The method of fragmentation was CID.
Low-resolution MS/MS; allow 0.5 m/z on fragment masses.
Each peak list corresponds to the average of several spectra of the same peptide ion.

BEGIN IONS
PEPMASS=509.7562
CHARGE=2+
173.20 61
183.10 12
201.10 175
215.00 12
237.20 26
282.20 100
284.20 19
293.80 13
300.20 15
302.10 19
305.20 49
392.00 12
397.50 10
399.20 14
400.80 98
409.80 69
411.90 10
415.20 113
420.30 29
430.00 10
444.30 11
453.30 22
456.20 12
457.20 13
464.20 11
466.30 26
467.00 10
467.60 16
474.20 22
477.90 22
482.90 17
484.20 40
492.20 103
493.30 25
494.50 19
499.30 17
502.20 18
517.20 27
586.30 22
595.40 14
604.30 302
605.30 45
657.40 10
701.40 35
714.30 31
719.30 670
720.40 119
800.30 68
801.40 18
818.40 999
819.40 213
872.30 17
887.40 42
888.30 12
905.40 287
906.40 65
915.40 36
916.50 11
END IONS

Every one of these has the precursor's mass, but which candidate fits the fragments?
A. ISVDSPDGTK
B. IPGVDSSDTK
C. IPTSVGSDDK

A fits best.

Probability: 99%
What each peak is:
305.20 y3
420.30 y4
517.20 y5
604.30 y6
719.30 y7
818.40 y8
409.80 y8(2+)
905.40 y9
453.30 y9(2+)
201.10 b2
415.20 b4
714.30 b7
586.30 y6-18
701.40 y7-18
800.30 y8-18
400.80 y8-18(2+)
887.40 y9-18
282.20 b3-18
484.20 b5-18
173.20 a2
474.20 a5
605.30 y6 iso1
720.40 y7 iso1
819.40 y8 iso1
888.30 y9-18 iso1
906.40 y9 iso1